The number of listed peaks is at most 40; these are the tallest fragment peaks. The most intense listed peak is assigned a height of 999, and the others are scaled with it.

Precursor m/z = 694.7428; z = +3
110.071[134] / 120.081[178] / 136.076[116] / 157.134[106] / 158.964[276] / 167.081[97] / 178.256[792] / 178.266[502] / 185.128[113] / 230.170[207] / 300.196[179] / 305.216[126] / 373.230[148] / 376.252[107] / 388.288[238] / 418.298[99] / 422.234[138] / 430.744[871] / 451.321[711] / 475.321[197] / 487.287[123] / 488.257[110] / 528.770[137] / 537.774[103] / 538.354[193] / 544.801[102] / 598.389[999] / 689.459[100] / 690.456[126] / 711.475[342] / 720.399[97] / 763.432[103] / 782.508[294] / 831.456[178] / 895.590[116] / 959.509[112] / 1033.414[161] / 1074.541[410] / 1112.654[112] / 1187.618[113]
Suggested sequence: (ac)-GDPSK(tmtpro)QDILAIFK(tmtpro) [99%]
Formula: C83[13C]14H158N18[15N]4O27; Mass error: +2.3 ppm; Bonds covered: 8 of 12; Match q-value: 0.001; Residues whose order the peaks leave open: G1-K5
Fragment ions:
120.081  immonium F
305.216  whole tag
451.321  y1
528.770  b7-H2O++
537.774  b7++
598.389  y2
711.475  y3
763.432  int. SK(tmtpro)QD
782.508  y4
831.456  b5
895.590  y5
959.509  b6
1074.541  b7
1187.618  b8

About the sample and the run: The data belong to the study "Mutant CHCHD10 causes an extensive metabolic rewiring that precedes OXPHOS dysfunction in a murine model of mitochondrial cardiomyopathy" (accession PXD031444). The sample derives from Mus musculus. Recorded for this sample: material: heart. The proteins underwent trypsin digestion. The measurements used Orbitrap Fusion Lumos as the mass spectrometer and HCD for fragmentation.